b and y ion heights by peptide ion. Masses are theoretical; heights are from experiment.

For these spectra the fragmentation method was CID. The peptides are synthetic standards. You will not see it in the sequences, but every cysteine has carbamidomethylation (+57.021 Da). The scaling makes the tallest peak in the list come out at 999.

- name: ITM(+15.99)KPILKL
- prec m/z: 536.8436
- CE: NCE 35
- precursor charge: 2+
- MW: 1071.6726
M/Z & int & label \\
215.14 & 102 & b2 \\
243.69 & 4 & y4++ \\
260.20 & 177 & y2 \\
292.21 & 2 & y5++ \\
294.16 & 4 & b5++ \\
356.26 & 5 & y6++ \\
362.17 & 23 & b3 \\
373.28 & 85 & y3 \\
407.25 & 22 & b7++ \\
429.78 & 269 & y7++ \\
471.30 & 431 & b8++ \\
480.30 & 999 & y8++ \\
486.36 & 37 & y4 \\
490.27 & 43 & b4 \\
583.42 & 202 & y5 \\
587.32 & 13 & b5 \\
700.41 & 143 & b6 \\
711.51 & 133 & y6 \\
813.49 & 497 & b7 \\
858.55 & 175 & y7 \\
941.59 & 39 & b8 \\
959.60 & 54 & y8 \\
//

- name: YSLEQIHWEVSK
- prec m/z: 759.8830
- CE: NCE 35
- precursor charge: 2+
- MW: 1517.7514
M/Z & int & label \\
234.14 & 99 & y2 \\
251.10 & 32 & b2 \\
333.21 & 152 & y3 \\
364.19 & 20 & b3 \\
393.20 & 8 & y6++ \\
436.22 & 1 & b7++ \\
449.74 & 8 & y7++ \\
462.26 & 203 & y4 \\
493.23 & 89 & b4 \\
513.77 & 29 & y8++ \\
529.26 & 4 & b8++ \\
578.29 & 116 & y9++ \\
621.29 & 147 & b5 \\
634.84 & 692 & y10++ \\
643.31 & 33 & b10++ \\
648.34 & 708 & y5 \\
678.35 & 364 & y11++ \\
686.83 & 12 & b11++ \\
734.37 & 147 & b6 \\
785.39 & 999 & y6 \\
871.43 & 429 & b7 \\
898.48 & 514 & y7 \\
1026.54 & 476 & y8 \\
1057.51 & 218 & b8 \\
1155.58 & 277 & y9 \\
1186.55 & 270 & b9 \\
1268.66 & 102 & y10 \\
1285.62 & 395 & b10 \\
1355.70 & 62 & y11 \\
1372.65 & 96 & b11 \\
//

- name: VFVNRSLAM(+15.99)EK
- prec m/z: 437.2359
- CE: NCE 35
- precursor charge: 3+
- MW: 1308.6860
M/Z & int & label \\
147.11 & 3 & y1 \\
212.10 & 1 & y3++ \\
247.14 & 99 & b2 \\
276.16 & 3 & y2 \\
304.16 & 2 & y5++ \\
308.68 & 7 & b5++ \\
346.21 & 8 & b3 \\
352.20 & 8 & b6++ \\
408.74 & 25 & b7++ \\
423.19 & 5 & y3 \\
425.73 & 25 & y7++ \\
460.26 & 2 & b4 \\
482.75 & 58 & y8++ \\
494.23 & 30 & y4 \\
532.28 & 999 & y9++ \\
582.30 & 5 & b10++ \\
605.82 & 148 & y10++ \\
607.31 & 11 & y5 \\
616.36 & 2 & b5 \\
694.34 & 4 & y6 \\
703.39 & 1 & b6 \\
816.47 & 1 & b7 \\
887.51 & 1 & b8 \\
//

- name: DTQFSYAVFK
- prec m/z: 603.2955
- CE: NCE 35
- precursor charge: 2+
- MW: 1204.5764
M/Z & int & label \\
217.08 & 55 & b2 \\
294.18 & 330 & y2 \\
314.18 & 4 & y5++ \\
345.14 & 153 & b3 \\
393.25 & 142 & y3 \\
431.23 & 10 & y7++ \\
464.29 & 212 & y4 \\
492.21 & 342 & b4 \\
495.26 & 734 & y8++ \\
545.78 & 44 & y9++ \\
579.24 & 131 & b5 \\
627.35 & 250 & y5 \\
714.38 & 719 & y6 \\
742.30 & 39 & b6 \\
813.34 & 109 & b7 \\
861.45 & 999 & y7 \\
912.41 & 288 & b8 \\
989.51 & 239 & y8 \\
1059.48 & 79 & b9 \\
//

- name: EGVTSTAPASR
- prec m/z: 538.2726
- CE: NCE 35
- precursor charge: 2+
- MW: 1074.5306
M/Z & int & label \\
175.12 & 11 & y1 \\
187.07 & 55 & b2 \\
251.14 & 1 & y5++ \\
262.15 & 27 & y2 \\
286.14 & 111 & b3 \\
301.67 & 1 & y6++ \\
333.19 & 21 & y3 \\
345.18 & 5 & y7++ \\
387.19 & 109 & b4 \\
395.71 & 67 & y8++ \\
430.24 & 999 & y4 \\
445.24 & 38 & y9++ \\
473.75 & 15 & y10++ \\
474.22 & 93 & b5 \\
501.28 & 587 & y5 \\
575.27 & 68 & b6 \\
602.33 & 468 & y6 \\
646.30 & 141 & b7 \\
689.36 & 432 & y7 \\
743.36 & 3 & b8 \\
790.41 & 535 & y8 \\
814.39 & 8 & b9 \\
889.47 & 15 & y9 \\
901.43 & 6 & b10 \\
946.50 & 7 & y10 \\
//

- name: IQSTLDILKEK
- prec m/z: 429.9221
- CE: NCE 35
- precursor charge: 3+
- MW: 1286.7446
M/Z & int & label \\
147.11 & 7 & y1 \\
242.15 & 137 & b2 \\
259.17 & 6 & y4++ \\
276.16 & 8 & y2 \\
315.71 & 76 & y5++ \\
329.18 & 15 & b3 \\
373.23 & 19 & y6++ \\
404.25 & 23 & y3 \\
430.23 & 1 & b4 \\
480.29 & 36 & y8++ \\
517.33 & 44 & y4 \\
523.81 & 999 & y9++ \\
543.31 & 6 & b5 \\
571.33 & 35 & b10++ \\
587.84 & 286 & y10++ \\
630.42 & 27 & y5 \\
658.34 & 28 & b6 \\
745.45 & 22 & y6 \\
771.42 & 6 & b7 \\
858.53 & 10 & y7 \\
884.51 & 2 & b8 \\
959.58 & 1 & y8 \\
1012.60 & 1 & b9 \\
1046.61 & 1 & y9 \\
//

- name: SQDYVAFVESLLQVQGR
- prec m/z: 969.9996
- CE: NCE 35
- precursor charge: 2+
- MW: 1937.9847
M/Z & int & label \\
331.12 & 78 & b3 \\
360.20 & 304 & y3 \\
450.77 & 17 & y8++ \\
459.27 & 494 & y4 \\
494.19 & 44 & b4 \\
515.29 & 21 & y9++ \\
587.33 & 893 & y5 \\
593.26 & 154 & b5 \\
664.29 & 127 & b6 \\
700.41 & 999 & y6 \\
723.41 & 48 & y13++ \\
811.36 & 273 & b7 \\
813.49 & 290 & y7 \\
900.53 & 657 & y8 \\
910.43 & 429 & b8 \\
926.48 & 188 & y16++ \\
1029.57 & 810 & y9 \\
1039.47 & 269 & b9 \\
1126.51 & 129 & b10 \\
1128.64 & 563 & y10 \\
1239.59 & 359 & b11 \\
1275.71 & 530 & y11 \\
1346.74 & 464 & y12 \\
1352.67 & 412 & b12 \\
1445.81 & 116 & y13 \\
1480.73 & 295 & b13 \\
1579.80 & 317 & b14 \\
1608.87 & 91 & y14 \\
1707.86 & 247 & b15 \\
1723.90 & 6 & y15 \\
1764.88 & 119 & b16 \\
//

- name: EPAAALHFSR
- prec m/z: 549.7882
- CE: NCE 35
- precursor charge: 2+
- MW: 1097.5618
M/Z & int & label \\
175.12 & 114 & y1 \\
227.10 & 49 & b2 \\
262.15 & 288 & y2 \\
298.14 & 36 & b3 \\
330.18 & 27 & y5++ \\
365.70 & 117 & y6++ \\
369.18 & 108 & b4 \\
401.22 & 123 & y7++ \\
409.22 & 600 & y3 \\
419.22 & 34 & b8++ \\
436.74 & 622 & y8++ \\
440.21 & 170 & b5 \\
485.27 & 999 & y9++ \\
546.28 & 168 & y4 \\
659.36 & 659 & y5 \\
690.36 & 160 & b7 \\
730.40 & 673 & y6 \\
801.44 & 198 & y7 \\
837.43 & 132 & b8 \\
872.47 & 169 & y8 \\
924.46 & 86 & b9 \\
//

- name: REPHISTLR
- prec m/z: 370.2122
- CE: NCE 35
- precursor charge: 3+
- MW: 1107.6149
M/Z & int & label \\
175.12 & 17 & y1 \\
192.11 & 1 & b3++ \\
195.13 & 1 & y3++ \\
238.65 & 20 & y4++ \\
260.63 & 378 & b4++ \\
286.15 & 503 & b2 \\
288.20 & 11 & y2 \\
295.19 & 80 & y5++ \\
317.18 & 137 & b5++ \\
360.69 & 50 & b6++ \\
363.72 & 48 & y6++ \\
383.20 & 16 & b3 \\
389.25 & 73 & y3 \\
411.22 & 7 & b7++ \\
412.24 & 999 & y7++ \\
467.76 & 8 & b8++ \\
476.28 & 527 & y4 \\
520.26 & 354 & b4 \\
589.37 & 262 & y5 \\
633.35 & 2 & b5 \\
726.43 & 2 & y6 \\
823.48 & 2 & y7 \\
934.51 & 1 & b8 \\
952.52 & 1 & y8 \\
//

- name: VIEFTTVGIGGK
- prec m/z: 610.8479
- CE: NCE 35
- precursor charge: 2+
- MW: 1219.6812
M/Z & int & label \\
204.13 & 20 & y2 \\
213.16 & 188 & b2 \\
261.16 & 154 & y3 \\
316.19 & 2 & y7++ \\
342.20 & 140 & b3 \\
366.72 & 2 & y8++ \\
374.24 & 82 & y4 \\
431.26 & 355 & y5 \\
440.25 & 5 & y9++ \\
489.27 & 95 & b4 \\
504.77 & 101 & y10++ \\
530.33 & 126 & y6 \\
561.31 & 45 & y11++ \\
590.32 & 110 & b5 \\
631.38 & 213 & y7 \\
691.37 & 52 & b6 \\
732.43 & 318 & y8 \\
790.43 & 89 & b7 \\
847.46 & 45 & b8 \\
879.49 & 485 & y9 \\
960.54 & 127 & b9 \\
1008.54 & 999 & y10 \\
1017.56 & 41 & b10 \\
1074.58 & 15 & b11 \\
1121.62 & 17 & y11 \\
//

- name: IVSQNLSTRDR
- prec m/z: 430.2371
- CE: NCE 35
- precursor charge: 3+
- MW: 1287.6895
M/Z & int & label \\
175.12 & 7 & y1 \\
213.16 & 126 & b2 \\
223.63 & 1 & y3++ \\
274.15 & 1 & y4++ \\
290.15 & 1 & y2 \\
300.19 & 5 & b3 \\
317.67 & 5 & y5++ \\
374.21 & 5 & y6++ \\
446.25 & 1 & y3 \\
495.26 & 16 & y8++ \\
500.28 & 1 & b9++ \\
538.78 & 999 & y9++ \\
542.29 & 1 & b5 \\
547.29 & 1 & y4 \\
557.80 & 10 & b10++ \\
588.31 & 78 & y10++ \\
634.33 & 1 & y5 \\
655.38 & 1 & b6 \\
//

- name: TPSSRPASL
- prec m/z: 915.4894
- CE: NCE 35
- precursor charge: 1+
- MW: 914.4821
M/Z & int & label \\
286.14 & 25 & b3 \\
290.17 & 6 & y3 \\
373.17 & 36 & b4 \\
387.22 & 220 & y4 \\
529.27 & 999 & b5 \\
543.32 & 58 & y5 \\
626.33 & 9 & b6 \\
630.36 & 238 & y6 \\
697.36 & 92 & b7 \\
717.39 & 680 & y7 \\
784.39 & 346 & b8 \\
814.44 & 173 & y8 \\
//

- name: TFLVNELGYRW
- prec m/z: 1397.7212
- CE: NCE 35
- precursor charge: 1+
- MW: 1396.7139
M/Z & int & label \\
461.28 & 8 & b4 \\
524.26 & 26 & y3 \\
575.32 & 13 & b5 \\
581.28 & 54 & y4 \\
694.37 & 447 & y5 \\
704.36 & 41 & b6 \\
817.45 & 44 & b7 \\
823.41 & 84 & y6 \\
874.47 & 30 & b8 \\
937.45 & 45 & y7 \\
1036.52 & 85 & y8 \\
1037.53 & 49 & b9 \\
1149.61 & 212 & y9 \\
1193.63 & 999 & b10 \\
1296.67 & 86 & y10 \\
//